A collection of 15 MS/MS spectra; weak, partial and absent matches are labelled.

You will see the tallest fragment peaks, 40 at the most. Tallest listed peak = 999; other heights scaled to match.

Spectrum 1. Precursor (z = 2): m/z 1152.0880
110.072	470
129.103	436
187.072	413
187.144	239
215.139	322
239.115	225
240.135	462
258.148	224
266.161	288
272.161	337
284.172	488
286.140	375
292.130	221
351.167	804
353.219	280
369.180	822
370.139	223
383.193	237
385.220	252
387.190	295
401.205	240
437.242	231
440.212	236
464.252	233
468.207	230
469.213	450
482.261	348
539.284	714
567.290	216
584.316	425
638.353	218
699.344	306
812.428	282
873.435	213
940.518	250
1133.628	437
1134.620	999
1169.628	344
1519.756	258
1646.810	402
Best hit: EGVTLGVGASFDTQKLDQATHK picked at isotope +1 (secure)
Molecular formula: C99H160N28O35; Matched intensity: 60%; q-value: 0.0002; Observed mass: 2302.161 Da (M+1 peak)
Assigned peaks: 284.172 (y2), 385.220 (y3), 584.316 (y5), 699.344 (y6), 812.428 (y7), 940.518 (y8), 1169.628 (y10), 1646.810 (y15), 187.072 (b2), 286.140 (b3), 387.190 (b4), 129.103 (y1-H2O), 266.161 (y2-H2O), 567.290 (y5-NH3), 369.180 (b4-H2O), 482.261 (b5-H2O), 539.284 (b6-H2O), 638.353 (b7-H2O), 258.148 (a3), 187.144 (internal-TL-CO), 215.139 (internal-TL), 239.115 (internal-TH), 272.161 (internal-TLG), 110.072 (imm. H)

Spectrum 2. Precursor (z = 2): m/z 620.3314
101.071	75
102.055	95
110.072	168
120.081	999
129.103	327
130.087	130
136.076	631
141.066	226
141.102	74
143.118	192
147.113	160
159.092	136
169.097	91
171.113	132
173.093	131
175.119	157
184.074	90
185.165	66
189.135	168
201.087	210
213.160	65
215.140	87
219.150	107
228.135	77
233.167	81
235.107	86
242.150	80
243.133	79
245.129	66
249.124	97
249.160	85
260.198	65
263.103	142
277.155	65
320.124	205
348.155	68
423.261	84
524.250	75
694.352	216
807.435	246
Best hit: no confident match
Observed mass: 1238.648 Da

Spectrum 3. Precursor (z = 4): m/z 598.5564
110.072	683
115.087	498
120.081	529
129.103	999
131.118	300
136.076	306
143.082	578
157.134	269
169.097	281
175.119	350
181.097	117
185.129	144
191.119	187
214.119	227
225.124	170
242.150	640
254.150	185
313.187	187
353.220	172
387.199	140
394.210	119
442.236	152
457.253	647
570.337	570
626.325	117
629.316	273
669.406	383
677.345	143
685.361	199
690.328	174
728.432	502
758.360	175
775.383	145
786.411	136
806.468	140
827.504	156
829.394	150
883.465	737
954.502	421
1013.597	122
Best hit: AAAFGIGRPSSHDESTHVLPANR picked at isotope +1 (probable)
Molecular formula: C102H160N34O33; Matched intensity: 42%; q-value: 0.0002; Observed mass: 2390.196 Da (M+1 peak)
Assigned peaks: 175.119 (y1), 457.253 (y4), 570.337 (y5), 669.406 (y6), 806.468 (y7), 677.345 (y19³⁺), 143.082 (b2), 214.119 (b3), 690.328 (b14-NH3²⁺), 115.087 (a2), 169.097 (internal-PA), 110.072 (imm. H), 120.081 (imm. F)

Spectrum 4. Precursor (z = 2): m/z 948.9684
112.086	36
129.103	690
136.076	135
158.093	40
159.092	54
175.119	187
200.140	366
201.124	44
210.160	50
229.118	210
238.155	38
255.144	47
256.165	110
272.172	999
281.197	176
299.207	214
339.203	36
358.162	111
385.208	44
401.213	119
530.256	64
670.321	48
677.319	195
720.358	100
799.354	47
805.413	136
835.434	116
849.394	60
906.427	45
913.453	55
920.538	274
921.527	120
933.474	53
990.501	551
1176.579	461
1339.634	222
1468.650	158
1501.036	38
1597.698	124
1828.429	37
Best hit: AKVEEYWGQKFEEPR picked at isotope +1 (secure)
Molecular formula: C87H126N22O26; Matched intensity: 72%; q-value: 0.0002; Observed mass: 1895.922 Da (M+1 peak)
Assigned peaks: 175.119 (y1), 272.172 (y2), 401.213 (y3), 530.256 (y4), 677.319 (y5), 805.413 (y6), 933.474 (y7), 990.501 (y8), 1176.579 (y9), 1339.634 (y10), 670.321 (y10²⁺), 1597.698 (y12), 799.354 (y12²⁺), 200.140 (b2), 299.207 (b3), 720.358 (b6), 906.427 (b7), 158.093 (y1-NH3), 255.144 (y2-NH3), 281.197 (b3-H2O), 201.124 (internal-VE-CO), 229.118 (internal-VE), 358.162 (internal-VEE), 112.086 (imm. R-NH3), 136.076 (imm. Y), 159.092 (imm. W)

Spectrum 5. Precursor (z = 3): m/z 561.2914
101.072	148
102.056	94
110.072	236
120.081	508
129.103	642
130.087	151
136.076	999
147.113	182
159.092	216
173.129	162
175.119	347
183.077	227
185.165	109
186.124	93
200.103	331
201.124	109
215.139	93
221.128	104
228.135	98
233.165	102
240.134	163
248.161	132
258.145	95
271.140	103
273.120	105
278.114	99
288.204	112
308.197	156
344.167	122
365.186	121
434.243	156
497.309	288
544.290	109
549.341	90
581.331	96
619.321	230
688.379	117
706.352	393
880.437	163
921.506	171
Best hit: EKEVLYNVSGQWTK picked at isotope +1 (probable)
Molecular formula: C76H117N19O24; Matched intensity: 49%; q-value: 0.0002; Observed mass: 1680.852 Da (M+1 peak)
Assigned peaks: 147.113 (y1), 248.161 (y2), 434.243 (y3), 619.321 (y5), 706.352 (y6), 258.145 (b2), 129.103 (y1-H2O), 130.087 (y1-NH3), 544.290 (y4-H2O), 240.134 (b2-H2O), 581.331 (b5-H2O), 102.056 (a1), 273.120 (internal-SGQ), 101.072 (imm. Q), 136.076 (imm. Y), 159.092 (imm. W)

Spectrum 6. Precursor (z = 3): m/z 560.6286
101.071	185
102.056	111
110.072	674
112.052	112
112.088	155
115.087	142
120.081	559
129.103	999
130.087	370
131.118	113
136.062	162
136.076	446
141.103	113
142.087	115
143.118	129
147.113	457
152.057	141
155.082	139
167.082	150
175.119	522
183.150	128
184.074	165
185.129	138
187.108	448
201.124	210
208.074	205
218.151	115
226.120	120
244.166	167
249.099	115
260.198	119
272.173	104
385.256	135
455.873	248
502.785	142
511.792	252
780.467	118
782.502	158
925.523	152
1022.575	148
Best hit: KIT[+79.9663]PLSDEDIQVLK picked at isotope +1 (outside chance) / KITPLS[+79.9663]DEDIQVLK picked at isotope +1 (outside chance)
Localization is not certain.
Observed mass: 1678.864 Da (M+1 peak)
Assigned peaks, assuming the first: 147.113 (y1), 260.198 (y2), 244.166 (y4²⁺), 129.103 (y1-H2O), 130.087 (y1-NH3), 101.071 (imm. Q), 102.056 (imm. E)

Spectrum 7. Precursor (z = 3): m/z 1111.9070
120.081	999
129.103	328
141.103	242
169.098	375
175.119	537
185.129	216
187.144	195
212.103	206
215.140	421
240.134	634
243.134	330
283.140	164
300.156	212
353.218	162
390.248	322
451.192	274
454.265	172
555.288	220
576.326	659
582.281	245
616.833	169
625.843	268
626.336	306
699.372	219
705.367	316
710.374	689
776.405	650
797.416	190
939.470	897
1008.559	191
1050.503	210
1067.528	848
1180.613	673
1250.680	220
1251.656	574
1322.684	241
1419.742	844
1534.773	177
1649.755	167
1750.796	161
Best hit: IEGPNASKPTLAAFLATDDPAALQYAEWSKR picked at isotope +2 (secure)
Molecular formula: C150H231N39O47; Matched intensity: 88%; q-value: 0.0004; Observed mass: 3332.699 Da (M+2 peak)
Assigned peaks: 175.119 (y1), 390.248 (y3), 576.326 (y4), 705.367 (y5), 776.405 (y6), 939.470 (y7), 1067.528 (y8), 1180.613 (y9), 1251.656 (y10), 626.336 (y10²⁺), 1322.684 (y11), 1419.742 (y12), 710.374 (y12²⁺), 1534.773 (y13), 243.134 (b2), 300.156 (b3), 797.416 (b8), 1250.680 (b13), 625.843 (b13²⁺), 699.372 (b14²⁺), 1050.503 (y8-NH3), 616.833 (b13-H2O²⁺), 215.140 (a2), 141.103 (internal-PA-CO), 169.098 (internal-PA), 185.129 (internal-LA), 212.103 (internal-PN), 240.134 (internal-PAA), 283.140 (internal-PNA), 353.218 (internal-PAAL), 454.265 (internal-PTLAA), 120.081 (imm. F)

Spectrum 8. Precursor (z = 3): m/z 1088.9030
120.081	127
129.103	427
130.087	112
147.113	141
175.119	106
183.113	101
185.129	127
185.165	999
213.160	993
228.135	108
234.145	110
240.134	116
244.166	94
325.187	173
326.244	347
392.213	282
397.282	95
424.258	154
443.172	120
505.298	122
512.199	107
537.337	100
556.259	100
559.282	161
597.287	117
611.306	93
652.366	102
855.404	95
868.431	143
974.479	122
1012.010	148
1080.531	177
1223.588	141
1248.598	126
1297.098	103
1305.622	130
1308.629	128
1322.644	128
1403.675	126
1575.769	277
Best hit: VILAGTVNGTVTDVGYKPELFDRDEEQAVK picked at isotope +1 (probable)
Molecular formula: C144H231N37O49; Matched intensity: 55%; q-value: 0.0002; Observed mass: 3263.687 Da (M+1 peak)
Assigned peaks: 147.113 (y1), 974.479 (y8), 1575.769 (y13), 1012.010 (y17²⁺), 1305.622 (y23²⁺), 213.160 (b2), 326.244 (b3), 397.282 (b4), 129.103 (y1-H2O), 130.087 (y1-NH3), 537.337 (b6-H2O), 185.165 (a2), 185.129 (internal-LA), 120.081 (imm. F)

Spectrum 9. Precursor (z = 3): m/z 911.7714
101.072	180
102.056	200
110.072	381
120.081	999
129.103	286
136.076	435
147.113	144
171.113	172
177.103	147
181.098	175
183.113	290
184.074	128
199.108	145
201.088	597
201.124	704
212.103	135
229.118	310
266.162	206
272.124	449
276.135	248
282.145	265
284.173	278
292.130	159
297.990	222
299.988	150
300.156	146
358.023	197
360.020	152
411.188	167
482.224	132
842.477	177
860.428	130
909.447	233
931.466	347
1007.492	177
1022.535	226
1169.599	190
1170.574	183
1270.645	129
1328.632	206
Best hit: EVAEAAGFQPTFGVGTYFTNDFVHK picked at isotope +1 (probable)
Molecular formula: C127H178N30O38; Matched intensity: 72%; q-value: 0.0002; Observed mass: 2732.292 Da (M+1 peak)
Assigned peaks: 147.113 (y1), 284.173 (y2), 860.428 (y7), 1007.492 (y8), 1170.574 (y9), 1328.632 (y11), 229.118 (b2), 300.156 (b3), 129.103 (y1-H2O), 266.162 (y2-H2O), 282.145 (b3-H2O), 411.188 (b4-H2O), 482.224 (b5-H2O), 102.056 (a1), 201.124 (a2), 171.113 (internal-VA), 181.098 (internal-PT-H2O), 199.108 (internal-PT), 201.088 (internal-AE), 272.124 (internal-AEA), 276.135 (internal-FQ), 101.072 (imm. Q), 110.072 (imm. H), 120.081 (imm. F), 136.076 (imm. Y)

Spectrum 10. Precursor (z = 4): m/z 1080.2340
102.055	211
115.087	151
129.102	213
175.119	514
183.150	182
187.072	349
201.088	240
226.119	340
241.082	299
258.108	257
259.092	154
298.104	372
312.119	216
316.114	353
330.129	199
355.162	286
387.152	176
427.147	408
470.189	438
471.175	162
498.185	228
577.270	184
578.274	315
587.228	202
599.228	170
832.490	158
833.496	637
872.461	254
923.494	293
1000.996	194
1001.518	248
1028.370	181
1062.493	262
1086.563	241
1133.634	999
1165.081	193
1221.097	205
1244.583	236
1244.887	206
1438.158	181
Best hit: EGEEAAPQEDEQEGDMDQGTGIWAHDETKPISYNALLSR picked at isotope +1 (uncertain)
Observed mass: 4316.907 Da (M+1 peak)
Assigned peaks: 175.119 (y1), 923.494 (y8), 1133.634 (y10), 872.461 (y15²⁺), 1000.996 (y17²⁺), 1165.081 (y21²⁺), 187.072 (b2), 316.114 (b3), 587.228 (b6), 298.104 (b3-H2O), 427.147 (b4-H2O), 498.185 (b5-H2O), 102.055 (a1), 201.088 (internal-EA), 226.119 (internal-PQ), 241.082 (internal-EE-H2O), 258.108 (internal-QE), 259.092 (internal-EE), 312.119 (internal-EEA-H2O), 330.129 (internal-EEA), 355.162 (internal-PQE), 387.152 (internal-EQE), 470.189 (internal-PQED), 599.228 (internal-PQEDE)

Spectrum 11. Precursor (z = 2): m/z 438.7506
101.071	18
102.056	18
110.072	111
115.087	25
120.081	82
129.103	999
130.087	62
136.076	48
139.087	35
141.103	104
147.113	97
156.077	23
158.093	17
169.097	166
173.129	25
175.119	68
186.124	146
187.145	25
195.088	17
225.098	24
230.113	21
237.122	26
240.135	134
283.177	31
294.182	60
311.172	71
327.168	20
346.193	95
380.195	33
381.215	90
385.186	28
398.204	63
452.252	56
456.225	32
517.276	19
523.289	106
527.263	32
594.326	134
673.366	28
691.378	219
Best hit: GKPAAASFK (secure)
Molecular formula: C40H65N11O11; Matched intensity: 78%; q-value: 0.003; Observed mass: 875.487 Da
Assigned peaks: 147.113 (y1), 294.182 (y2), 381.215 (y3), 452.252 (y4), 523.289 (y5), 594.326 (y6), 691.378 (y7), 346.193 (y7²⁺), 186.124 (b2), 283.177 (b3), 129.103 (y1-H2O), 130.087 (y1-NH3), 673.366 (y7-H2O), 169.097 (b2-NH3), 240.135 (b6-NH3²⁺), 230.113 (internal-AAS), 311.172 (internal-PAAA), 398.204 (internal-PAAAS), 120.081 (imm. F)

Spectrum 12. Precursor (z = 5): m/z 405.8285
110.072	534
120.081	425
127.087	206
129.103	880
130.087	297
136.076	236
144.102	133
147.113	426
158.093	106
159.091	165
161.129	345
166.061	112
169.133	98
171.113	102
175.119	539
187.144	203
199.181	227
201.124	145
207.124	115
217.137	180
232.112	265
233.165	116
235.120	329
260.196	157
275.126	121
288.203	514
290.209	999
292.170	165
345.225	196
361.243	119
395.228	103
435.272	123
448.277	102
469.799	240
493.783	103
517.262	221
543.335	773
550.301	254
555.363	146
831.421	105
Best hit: VWHHISAVTPHPTLSTIK picked at isotope +1 (probable)
Molecular formula: C94H146N26O24; Matched intensity: 26%; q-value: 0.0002; Observed mass: 2024.106 Da (M+1 peak)
Assigned peaks: 147.113 (y1), 260.196 (y2), 361.243 (y3), 448.277 (y4), 831.421 (b7), 129.103 (y1-H2O), 130.087 (y1-NH3), 110.072 (imm. H), 159.091 (imm. W)

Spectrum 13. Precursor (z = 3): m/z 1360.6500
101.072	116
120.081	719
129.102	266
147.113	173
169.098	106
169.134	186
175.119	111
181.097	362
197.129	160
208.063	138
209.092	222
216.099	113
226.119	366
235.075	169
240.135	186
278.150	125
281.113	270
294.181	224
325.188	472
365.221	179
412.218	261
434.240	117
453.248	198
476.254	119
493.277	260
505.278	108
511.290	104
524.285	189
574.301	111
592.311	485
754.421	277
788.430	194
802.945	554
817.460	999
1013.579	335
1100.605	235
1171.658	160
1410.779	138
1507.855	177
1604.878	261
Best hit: SM[+15.9949]SGQSFDDVFGPSLNVPVQS[+79.9663]PTPPPAAASPVPQVQAFK picked at isotope +2 (uncertain) / SM[+15.9949]SGQS[+79.9663]FDDVFGPSLNVPVQSPTPPPAAASPVPQVQAFK picked at isotope +2 (outside chance) / SM[+15.9949]S[+79.9663]GQSFDDVFGPSLNVPVQSPTPPPAAASPVPQVQAFK picked at isotope +2 (outside chance) / SM[+15.9949]SGQSFDDVFGPSLNVPVQSPT[+79.9663]PPPAAASPVPQVQAFK picked at isotope +2 (outside chance)
Localization is not certain.
Observed mass: 4078.928 Da (M+2 peak)
Assigned peaks, assuming the first: 147.113 (y1), 294.181 (y2), 365.221 (y3), 493.277 (y4), 817.460 (y7), 1013.579 (y9), 1100.605 (y10), 1171.658 (y11), 1410.779 (y14), 754.421 (y15²⁺), 1604.878 (y16), 802.945 (y16²⁺), 235.075 (b2), 129.102 (y1-H2O), 476.254 (y4-NH3), 169.098 (internal-PA), 169.134 (internal-VP-CO), 197.129 (internal-VP), 216.099 (internal-QS), 226.119 (internal-PQ), 240.135 (internal-PAA), 325.188 (internal-PVQ), 412.218 (internal-PSLN), 434.240 (internal-PPPAA), 453.248 (internal-PQVQ), 505.278 (internal-PPPAAA), 511.290 (internal-PSLNV), 524.285 (internal-PQVQA), 101.072 (imm. Q), 120.081 (imm. F)

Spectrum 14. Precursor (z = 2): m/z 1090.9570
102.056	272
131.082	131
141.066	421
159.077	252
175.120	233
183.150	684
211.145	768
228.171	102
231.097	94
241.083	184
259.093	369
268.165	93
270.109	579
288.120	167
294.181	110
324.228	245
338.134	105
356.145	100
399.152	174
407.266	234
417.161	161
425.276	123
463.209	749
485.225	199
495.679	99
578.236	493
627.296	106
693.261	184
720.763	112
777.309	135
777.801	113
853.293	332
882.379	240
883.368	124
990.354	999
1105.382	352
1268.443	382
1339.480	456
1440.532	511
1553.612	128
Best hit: GTEEPLLTAYDHC[+57.0215]DDC[+57.0215]QR picked at isotope +1 (secure)
Molecular formula: C88H134N26O35S2; Matched intensity: 91%; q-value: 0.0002; Observed mass: 2179.899 Da (M+1 peak)
Assigned peaks: 175.120 (y1), 463.209 (y3), 578.236 (y4), 693.261 (y5), 853.293 (y6), 990.354 (y7), 1105.382 (y8), 1268.443 (y9), 1339.480 (y10), 1440.532 (y11), 720.763 (y11²⁺), 1553.612 (y12), 777.309 (y12²⁺), 882.379 (y14²⁺), 159.077 (b2), 288.120 (b3), 417.161 (b4), 627.296 (b6), 141.066 (b2-H2O), 270.109 (b3-H2O), 399.152 (b4-H2O), 131.082 (a2), 183.150 (internal-PL-CO), 211.145 (internal-PL), 231.097 (internal-TE), 241.083 (internal-EE-H2O), 259.093 (internal-EE), 324.228 (internal-PLL), 338.134 (internal-EEP-H2O), 356.145 (internal-EEP), 425.276 (internal-PLLT), 102.056 (imm. E)

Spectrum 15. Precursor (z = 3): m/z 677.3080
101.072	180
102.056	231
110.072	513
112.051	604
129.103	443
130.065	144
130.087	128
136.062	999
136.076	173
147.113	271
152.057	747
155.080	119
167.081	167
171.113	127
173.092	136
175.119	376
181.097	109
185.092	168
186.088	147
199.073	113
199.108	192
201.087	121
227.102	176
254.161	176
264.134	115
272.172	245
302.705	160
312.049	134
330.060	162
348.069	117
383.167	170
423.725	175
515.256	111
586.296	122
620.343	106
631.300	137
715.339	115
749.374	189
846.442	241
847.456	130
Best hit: ANNTIT[+79.9663]PSSSEPEMTQIK picked at isotope +2 (outside chance) / ANNT[+79.9663]ITPSSSEPEMTQIK picked at isotope +2 (outside chance) / ANNTITPS[+79.9663]SSEPEMTQIK picked at isotope +2 (outside chance) / ANNTITPSSS[+79.9663]EPEMTQIK picked at isotope +2 (outside chance)
Localization is not certain.
Observed mass: 2028.902 Da (M+2 peak)
Assigned peaks, assuming the first: 147.113 (y1), 620.343 (y5), 846.442 (y7), 423.725 (y7²⁺), 186.088 (b2), 129.103 (y1-H2O), 130.087 (y1-NH3), 383.167 (b4-H2O), 101.072 (imm. Q), 102.056 (imm. E)

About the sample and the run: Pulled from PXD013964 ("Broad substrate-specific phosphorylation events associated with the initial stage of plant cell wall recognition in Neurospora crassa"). The analysed material came from Neurospora crassa. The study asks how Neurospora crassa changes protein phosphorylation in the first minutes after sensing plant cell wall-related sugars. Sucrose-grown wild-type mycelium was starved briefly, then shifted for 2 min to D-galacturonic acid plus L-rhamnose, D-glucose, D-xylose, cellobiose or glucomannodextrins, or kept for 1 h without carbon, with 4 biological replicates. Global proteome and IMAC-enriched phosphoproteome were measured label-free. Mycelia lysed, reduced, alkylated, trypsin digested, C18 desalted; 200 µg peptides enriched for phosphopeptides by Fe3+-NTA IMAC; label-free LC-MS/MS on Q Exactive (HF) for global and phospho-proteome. The proteins underwent trypsin digestion.